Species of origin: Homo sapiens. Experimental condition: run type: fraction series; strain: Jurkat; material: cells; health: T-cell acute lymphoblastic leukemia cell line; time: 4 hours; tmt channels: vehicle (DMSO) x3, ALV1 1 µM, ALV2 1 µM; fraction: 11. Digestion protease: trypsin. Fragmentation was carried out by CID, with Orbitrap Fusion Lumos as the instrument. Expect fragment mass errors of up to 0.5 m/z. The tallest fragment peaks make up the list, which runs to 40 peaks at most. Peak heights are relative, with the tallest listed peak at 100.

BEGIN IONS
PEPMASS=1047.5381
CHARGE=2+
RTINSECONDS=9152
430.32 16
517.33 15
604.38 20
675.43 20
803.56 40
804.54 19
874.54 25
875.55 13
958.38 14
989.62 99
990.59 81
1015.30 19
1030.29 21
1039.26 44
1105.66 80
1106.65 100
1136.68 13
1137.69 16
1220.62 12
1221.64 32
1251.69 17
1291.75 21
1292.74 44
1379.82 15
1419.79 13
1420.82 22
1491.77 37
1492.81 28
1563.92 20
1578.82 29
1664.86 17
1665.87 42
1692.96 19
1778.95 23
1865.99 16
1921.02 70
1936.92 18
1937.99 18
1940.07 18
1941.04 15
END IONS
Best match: (tmt)-SLSSAQADFNQLAELDR (confident, 99%)
PTMs: a TMT 6/10/11-plex tag on the N-terminus
Formula: C86[13C]4H145N24[15N]O32
Explained intensity: 41%
Bond coverage: 9 of 16
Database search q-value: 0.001
Protein: Spectrin alpha chain, non-erythrocytic 1 (SPTAN1, Q13813)
Position in protein: 2139-2155
Taxon: Homo sapiens
Residues the ladder does not order: S1-L2, N10-L12, A13-R17
Fragment assignments: 989.62: b8, 1105.66: y9, 803.56: b6, 1491.77: b12, 1492.81: b12+i, 874.54: b7, 1291.75: y11, 675.43: b5, 604.38: b4, 804.54: b6+i, 1664.86: y15, 430.32: b2, 517.33: b3, 875.55: b7+i, 1419.79: y12, 1136.68: b9, 1220.62: y10